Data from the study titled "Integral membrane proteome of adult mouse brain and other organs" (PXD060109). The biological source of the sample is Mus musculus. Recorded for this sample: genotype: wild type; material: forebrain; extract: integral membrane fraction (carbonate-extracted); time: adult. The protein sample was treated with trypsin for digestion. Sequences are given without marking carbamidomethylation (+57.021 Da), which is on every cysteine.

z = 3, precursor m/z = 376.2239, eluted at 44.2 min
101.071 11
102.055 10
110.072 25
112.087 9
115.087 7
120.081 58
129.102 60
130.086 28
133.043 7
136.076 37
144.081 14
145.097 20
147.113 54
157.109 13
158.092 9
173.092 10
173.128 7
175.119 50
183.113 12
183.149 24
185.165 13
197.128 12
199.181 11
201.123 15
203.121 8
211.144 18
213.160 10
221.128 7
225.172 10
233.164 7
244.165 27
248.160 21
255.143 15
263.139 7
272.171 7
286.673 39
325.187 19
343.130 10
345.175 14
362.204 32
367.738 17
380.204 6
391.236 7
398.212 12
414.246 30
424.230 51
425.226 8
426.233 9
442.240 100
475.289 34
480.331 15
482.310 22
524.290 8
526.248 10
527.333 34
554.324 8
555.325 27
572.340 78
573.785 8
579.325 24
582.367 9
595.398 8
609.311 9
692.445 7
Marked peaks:
| m/z | ion |
|---|---|
| 147.113 | y1 +K |
| 248.160 | y2 +T |
| 362.204 | y3 +N |
| 475.289 | y4 +L |
| 572.340 | y5 +P |
| 286.673 | y5^2+ |
| 442.240 | b4 |
| 555.325 | b5 +L |
| 129.102 | y1-H2O |
| 130.086 | y1-NH3 |
| 345.175 | y3-NH3 |
| 173.092 | y3-NH3^2+ |
| 554.324 | y5-H2O |
| 424.230 | b4-H2O |
| 414.246 | a4 |
| 527.333 | a5 |
| 325.187 | int PLN |
| 426.233 | int PLNT |
| 112.087 | imm(R-NH3) |
What it could be:
* RPTSLPLNTK, very high
Precursor mass error: -0.7 ppm; Backbone bonds with an ion: 6 of 9; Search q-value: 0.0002; Measured neutral mass: 1125.650 Da; Order taken from the database: R1-S4